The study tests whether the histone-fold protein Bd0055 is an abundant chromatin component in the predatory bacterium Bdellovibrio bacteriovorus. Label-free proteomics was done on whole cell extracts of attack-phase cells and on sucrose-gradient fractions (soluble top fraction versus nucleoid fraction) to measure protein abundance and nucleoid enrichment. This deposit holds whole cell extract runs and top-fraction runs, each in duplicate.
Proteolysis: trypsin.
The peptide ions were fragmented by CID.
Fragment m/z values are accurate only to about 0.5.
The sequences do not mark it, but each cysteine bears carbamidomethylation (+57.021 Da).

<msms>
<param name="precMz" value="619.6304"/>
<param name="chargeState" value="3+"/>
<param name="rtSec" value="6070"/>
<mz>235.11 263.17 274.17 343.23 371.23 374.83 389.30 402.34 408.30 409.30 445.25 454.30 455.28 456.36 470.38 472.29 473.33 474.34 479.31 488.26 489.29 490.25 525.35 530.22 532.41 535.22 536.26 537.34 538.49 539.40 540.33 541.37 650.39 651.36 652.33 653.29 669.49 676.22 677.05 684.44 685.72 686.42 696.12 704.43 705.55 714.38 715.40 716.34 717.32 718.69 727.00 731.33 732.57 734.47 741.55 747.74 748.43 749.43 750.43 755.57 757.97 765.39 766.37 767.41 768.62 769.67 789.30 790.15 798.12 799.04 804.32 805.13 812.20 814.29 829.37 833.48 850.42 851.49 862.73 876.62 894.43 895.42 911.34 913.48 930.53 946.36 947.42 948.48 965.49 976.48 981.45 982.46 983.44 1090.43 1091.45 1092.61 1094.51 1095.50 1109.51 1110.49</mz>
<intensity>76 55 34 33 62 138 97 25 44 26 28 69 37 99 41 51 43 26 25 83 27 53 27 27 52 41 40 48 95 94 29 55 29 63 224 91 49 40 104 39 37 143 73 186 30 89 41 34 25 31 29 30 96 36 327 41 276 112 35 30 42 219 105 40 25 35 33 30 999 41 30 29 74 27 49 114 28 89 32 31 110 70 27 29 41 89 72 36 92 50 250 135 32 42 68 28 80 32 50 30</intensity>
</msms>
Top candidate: DFLEKPSEYPNFQDK
Certainty: 99%
Close rivals: nothing close
Monoisotopic mass: 1855.8628 Da | Precursor mass error: +3.5 ppm | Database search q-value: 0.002 | Protein match: Uncharacterized protein (B9G79_08605, A0A1Z3N826) | Position in protein: 62-76 | Species: Bdellovibrio bacteriovorus
Interpreted peaks: 235.11 -> a2 | 263.17 -> b2 | 374.83 -> y6^2 | 456.36 -> y7^2 | 537.34 -> y4 | 651.36 -> y5 | 677.05 -> y11^2 | 732.57 -> y12-H2O^2 | 741.55 -> y12^2 | 748.43 -> y6 | 749.43 -> y6 M+1 | 798.12 -> y13^2 | 894.43 -> y7-NH3 | 895.42 -> y7-NH3 M+1 | 911.34 -> y7 | 946.36 -> b8